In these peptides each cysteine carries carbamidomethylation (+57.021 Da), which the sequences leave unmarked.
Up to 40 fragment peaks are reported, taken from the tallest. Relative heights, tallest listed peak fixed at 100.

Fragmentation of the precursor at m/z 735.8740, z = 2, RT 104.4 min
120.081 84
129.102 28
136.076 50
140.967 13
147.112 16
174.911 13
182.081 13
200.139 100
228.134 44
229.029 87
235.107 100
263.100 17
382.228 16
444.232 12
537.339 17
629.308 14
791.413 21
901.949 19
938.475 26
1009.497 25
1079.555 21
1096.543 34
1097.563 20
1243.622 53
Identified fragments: y(1) 147.112 | y(7) 791.413 | y(8) 938.475 | y(10) 1096.543 | y(11) 1243.622 | b(2) 228.134 | y(1)-H2O 129.102 | a(2) 200.139 | internal FS 235.107 | Imm-F 120.081
First choice: NIFSAFGNILSCK
ID confidence: 99%
Runners-up: n/a
Mods: only the fixed ones; Theoretical neutral mass: 1469.7337 Da; Mass error: -0.2 ppm; Explained intensity: 60%; Bonds covered: 5 of 12; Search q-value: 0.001; From protein: Polyadenylate-binding protein 1-like 2 (PABPC1L2A, Q5JQF8); Protein's organism: Homo sapiens; Neutral mass: 1469.733 Da; Specificity: one end was not made by the enzyme

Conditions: Taxonomy: Homo sapiens. The sample: material: frontal cortex; clinical group: Alzheimer's disease. The digest was prepared with trypsin. MS instrument: Orbitrap Eclipse | fragmentation: HCD.